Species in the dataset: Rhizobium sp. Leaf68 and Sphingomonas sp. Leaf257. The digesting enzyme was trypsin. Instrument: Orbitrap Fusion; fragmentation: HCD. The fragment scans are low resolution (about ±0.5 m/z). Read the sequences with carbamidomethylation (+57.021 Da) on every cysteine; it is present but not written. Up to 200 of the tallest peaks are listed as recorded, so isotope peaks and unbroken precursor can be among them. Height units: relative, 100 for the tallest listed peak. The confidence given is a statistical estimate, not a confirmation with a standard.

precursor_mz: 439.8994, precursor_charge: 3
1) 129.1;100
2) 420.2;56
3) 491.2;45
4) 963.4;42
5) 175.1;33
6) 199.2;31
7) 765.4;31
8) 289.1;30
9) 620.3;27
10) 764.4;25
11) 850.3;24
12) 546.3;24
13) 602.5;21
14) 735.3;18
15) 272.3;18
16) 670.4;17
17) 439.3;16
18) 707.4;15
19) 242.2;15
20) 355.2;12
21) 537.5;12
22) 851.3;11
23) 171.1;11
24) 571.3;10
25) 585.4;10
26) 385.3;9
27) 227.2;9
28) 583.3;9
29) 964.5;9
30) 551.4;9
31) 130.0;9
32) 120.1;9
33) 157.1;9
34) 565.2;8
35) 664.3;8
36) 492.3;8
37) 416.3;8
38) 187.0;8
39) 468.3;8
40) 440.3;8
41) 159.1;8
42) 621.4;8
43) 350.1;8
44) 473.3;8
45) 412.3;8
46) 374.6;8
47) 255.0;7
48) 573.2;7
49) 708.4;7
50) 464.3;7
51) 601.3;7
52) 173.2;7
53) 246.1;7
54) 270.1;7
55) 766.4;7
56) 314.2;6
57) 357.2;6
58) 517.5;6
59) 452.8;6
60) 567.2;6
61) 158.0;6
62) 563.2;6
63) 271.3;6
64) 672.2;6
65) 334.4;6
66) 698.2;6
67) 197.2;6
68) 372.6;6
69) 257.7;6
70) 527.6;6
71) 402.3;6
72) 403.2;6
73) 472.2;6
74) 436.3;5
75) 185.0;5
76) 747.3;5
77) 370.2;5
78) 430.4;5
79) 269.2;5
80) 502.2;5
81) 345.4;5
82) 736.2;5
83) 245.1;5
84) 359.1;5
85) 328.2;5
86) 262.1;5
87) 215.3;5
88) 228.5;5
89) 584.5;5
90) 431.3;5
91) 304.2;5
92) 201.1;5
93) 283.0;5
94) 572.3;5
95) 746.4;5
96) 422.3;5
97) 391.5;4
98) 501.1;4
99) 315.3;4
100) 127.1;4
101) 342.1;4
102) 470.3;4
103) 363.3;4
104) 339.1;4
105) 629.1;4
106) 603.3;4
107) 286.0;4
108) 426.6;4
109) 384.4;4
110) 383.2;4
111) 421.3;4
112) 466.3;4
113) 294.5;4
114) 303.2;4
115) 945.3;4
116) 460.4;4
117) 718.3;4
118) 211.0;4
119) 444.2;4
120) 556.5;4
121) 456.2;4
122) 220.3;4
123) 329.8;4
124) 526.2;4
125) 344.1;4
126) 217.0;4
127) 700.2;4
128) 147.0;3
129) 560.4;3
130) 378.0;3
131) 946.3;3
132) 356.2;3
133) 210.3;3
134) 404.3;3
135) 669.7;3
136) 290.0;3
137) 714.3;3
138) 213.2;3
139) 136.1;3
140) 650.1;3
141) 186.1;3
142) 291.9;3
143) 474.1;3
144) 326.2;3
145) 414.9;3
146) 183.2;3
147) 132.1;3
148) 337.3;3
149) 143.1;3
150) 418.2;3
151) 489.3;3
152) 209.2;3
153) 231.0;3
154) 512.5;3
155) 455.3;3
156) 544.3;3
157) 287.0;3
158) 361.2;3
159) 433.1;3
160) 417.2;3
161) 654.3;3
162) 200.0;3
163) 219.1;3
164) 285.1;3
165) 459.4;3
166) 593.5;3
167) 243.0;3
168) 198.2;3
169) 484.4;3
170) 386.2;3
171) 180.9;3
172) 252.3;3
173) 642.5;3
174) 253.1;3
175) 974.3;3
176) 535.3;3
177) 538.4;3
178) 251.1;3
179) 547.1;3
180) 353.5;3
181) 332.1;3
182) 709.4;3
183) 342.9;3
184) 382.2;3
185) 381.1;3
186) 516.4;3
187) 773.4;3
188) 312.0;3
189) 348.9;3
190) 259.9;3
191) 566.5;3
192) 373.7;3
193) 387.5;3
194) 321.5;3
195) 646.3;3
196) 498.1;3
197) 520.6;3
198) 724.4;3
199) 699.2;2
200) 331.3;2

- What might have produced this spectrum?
  1) ILKLDDEAMNR	99%

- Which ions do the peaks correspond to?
  y1-H2O at 157.1 | y1 at 175.1 | a2 at 199.2 | b2 at 227.2 | y2 at 289.1 | b3 at 355.2 | b3 isotope at 356.2 | y3 at 420.2 | y3 isotope at 421.3 | b4 at 468.3 | y4 at 491.2 | y4 isotope at 492.3 | y9++ at 546.3 | b5 at 583.3 | y5 at 620.3 | y5 isotope at 621.4 | y6 at 735.3 | y6 isotope at 736.2 | y7 at 850.3 | y7 isotope at 851.3 | y8 at 963.4 | y8 isotope at 964.5

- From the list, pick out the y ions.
  y1, y2, y3, y4, y5, y6, y7, y8 and y9.